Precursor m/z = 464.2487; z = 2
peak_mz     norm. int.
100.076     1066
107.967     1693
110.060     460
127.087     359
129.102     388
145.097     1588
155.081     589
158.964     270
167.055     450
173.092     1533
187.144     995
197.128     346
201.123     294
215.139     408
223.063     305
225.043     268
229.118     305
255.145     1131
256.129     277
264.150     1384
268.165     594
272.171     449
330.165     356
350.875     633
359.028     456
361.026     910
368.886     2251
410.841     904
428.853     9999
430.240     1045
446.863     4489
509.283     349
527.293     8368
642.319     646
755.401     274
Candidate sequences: {"ATLDPSAPR": "99%"}
Mods: none; Molecular formula: C39H66N12O14; Share of listed intensity explained: 41%; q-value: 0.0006; Order taken from the database: A1-T2, S6-A7, P8-R9
Interpreted peaks: 527.29 (y5) | 145.10 (a2) | 173.09 (b2) | 264.15 (y5++) | 255.15 (y2-NH3) | 430.24 (y4) | 642.32 (y6) | 268.17 (b3-H2O) | 155.08 (b2-H2O) | 272.17 (y2) | 330.17 (TLD internal) | 509.28 (y5-H2O) | 256.13 (PSA internal) | 755.40 (y7)

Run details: Sample origin: Rattus norvegicus. Conditions of this sample: method: nanoLC-MS/MS, data-dependent acquisition, label-free. Peptides were generated by digestion with trypsin.